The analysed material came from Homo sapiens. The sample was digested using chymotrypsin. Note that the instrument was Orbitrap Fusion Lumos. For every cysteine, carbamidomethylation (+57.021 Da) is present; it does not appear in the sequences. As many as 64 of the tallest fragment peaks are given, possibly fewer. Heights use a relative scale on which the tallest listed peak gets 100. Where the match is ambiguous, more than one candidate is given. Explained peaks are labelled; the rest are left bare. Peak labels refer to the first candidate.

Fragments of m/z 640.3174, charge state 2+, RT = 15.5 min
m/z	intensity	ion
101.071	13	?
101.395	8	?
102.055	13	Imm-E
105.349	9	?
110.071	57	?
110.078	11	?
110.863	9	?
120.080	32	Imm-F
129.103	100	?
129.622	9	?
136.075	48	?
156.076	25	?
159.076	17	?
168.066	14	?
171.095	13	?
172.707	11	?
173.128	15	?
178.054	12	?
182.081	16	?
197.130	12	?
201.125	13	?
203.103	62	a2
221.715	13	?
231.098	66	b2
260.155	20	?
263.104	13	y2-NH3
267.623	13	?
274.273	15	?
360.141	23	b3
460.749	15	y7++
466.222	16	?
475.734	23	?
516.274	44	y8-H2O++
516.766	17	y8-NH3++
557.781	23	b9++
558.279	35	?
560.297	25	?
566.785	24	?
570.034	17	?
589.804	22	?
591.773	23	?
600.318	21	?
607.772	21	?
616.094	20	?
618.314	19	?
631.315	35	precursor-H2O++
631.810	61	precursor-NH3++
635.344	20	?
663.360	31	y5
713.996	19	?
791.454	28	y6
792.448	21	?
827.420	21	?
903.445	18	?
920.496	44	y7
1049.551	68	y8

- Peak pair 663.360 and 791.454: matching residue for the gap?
  A residue mass of 128.095, that of lysine (K), matches the observed gap of 128.094.

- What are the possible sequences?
  TEEEKNRLNF
Confidence: near certain, 99%

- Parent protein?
  Alpha-S2-casein (CSN1S2, P02663, Bos taurus), residues 169 to 178.

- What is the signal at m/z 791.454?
  The signal at m/z 791.454 corresponds to y6, namely the last 6 residues (KNRLNF), charge 1+.

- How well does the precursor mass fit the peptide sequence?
  The theoretical m/z is 640.3175, which gives an error of -0.1 ppm.

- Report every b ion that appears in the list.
  b2, b3 and b9.